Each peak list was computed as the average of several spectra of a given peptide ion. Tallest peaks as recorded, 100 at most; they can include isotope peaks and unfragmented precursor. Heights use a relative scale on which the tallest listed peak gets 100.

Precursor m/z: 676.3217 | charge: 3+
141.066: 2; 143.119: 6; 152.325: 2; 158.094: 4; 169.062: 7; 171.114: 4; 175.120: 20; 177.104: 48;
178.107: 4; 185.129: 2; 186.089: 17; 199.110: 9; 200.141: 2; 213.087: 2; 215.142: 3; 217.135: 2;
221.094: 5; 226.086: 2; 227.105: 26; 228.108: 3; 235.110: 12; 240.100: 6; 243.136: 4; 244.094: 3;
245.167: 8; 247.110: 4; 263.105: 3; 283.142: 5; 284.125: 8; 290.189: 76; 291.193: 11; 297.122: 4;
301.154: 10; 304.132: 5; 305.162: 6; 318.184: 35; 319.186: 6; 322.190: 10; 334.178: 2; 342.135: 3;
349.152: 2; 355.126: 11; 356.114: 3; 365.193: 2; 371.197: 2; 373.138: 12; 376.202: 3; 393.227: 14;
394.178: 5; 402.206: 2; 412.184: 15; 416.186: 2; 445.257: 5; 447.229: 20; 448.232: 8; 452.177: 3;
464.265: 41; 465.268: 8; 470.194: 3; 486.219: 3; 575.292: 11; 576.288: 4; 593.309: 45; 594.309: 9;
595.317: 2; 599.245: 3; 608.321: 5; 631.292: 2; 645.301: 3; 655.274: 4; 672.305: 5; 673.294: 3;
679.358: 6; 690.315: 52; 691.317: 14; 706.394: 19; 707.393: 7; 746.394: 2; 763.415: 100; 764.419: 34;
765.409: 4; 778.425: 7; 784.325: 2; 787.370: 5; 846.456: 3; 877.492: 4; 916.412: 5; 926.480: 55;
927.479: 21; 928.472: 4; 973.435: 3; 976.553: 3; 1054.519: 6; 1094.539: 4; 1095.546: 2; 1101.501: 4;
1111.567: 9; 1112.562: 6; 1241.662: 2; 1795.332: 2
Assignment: [+57.0215]-FIEQDPEGQYGLEAAFR, probability 99%
Mods: carbamidomethylation on the N-terminus; Molecular formula: C91H131N23O30; Calculated mass: 2025.9432 Da; Intensity explained: 86%
Matched peaks: 143.119: internal GL-CO; 158.094: y_1-NH3; 171.114: internal GL; 175.120: y_1; 177.104: a_1; 178.107: a_1 iso1; 186.089: internal GQ; 199.110: internal PE-CO; 213.087: internal DP; 215.142: internal IE-CO; 221.094: internal YG; 227.105: internal PE; 228.108: internal PE iso1; 243.136: internal IE; 244.094: internal QD; 284.125: internal PEG; 290.189: a_2; 291.193: a_2 iso1; 305.162: y_2-NH3; 318.184: b_2; 319.186: b_2 iso1; 322.190: y_2; 334.178: internal YGL; 342.135: internal DPE; 349.152: internal GQY; 355.126: internal EQD-H2O; 371.197: internal IEQ; 373.138: internal EQD; 376.202: y_3-NH3; 393.227: y_3; 412.184: internal PEGQ; 447.229: b_3; 448.232: b_3 iso1; 464.265: y_4; 465.268: y_4 iso1; 470.194: internal EQDP; 486.219: internal IEQD; 575.292: b_4; 576.288: y_5-NH3; 593.309: y_5; 594.309: y_5 iso1; 595.317: y_5 iso2; 672.305: b_5-H2O; 673.294: b_5-NH3; 690.315: b_5; 691.317: b_5 iso1; 706.394: y_6; 707.393: y_6 iso1; 746.394: y_7-NH3; 763.415: y_7; 764.419: y_7 iso1; 765.409: y_7 iso2; 787.370: b_6; 916.412: b_7; 926.480: y_8; 927.479: y_8 iso1; 928.472: y_8 iso2; 973.435: b_8; 1094.539: y_10-NH3; 1095.546: y_10-NH3 iso1; 1101.501: b_9; 1111.567: y_10; 1112.562: y_10 iso1

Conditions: Taxonomy: Escherichia coli. Spectra were acquired by HCD fragmentation.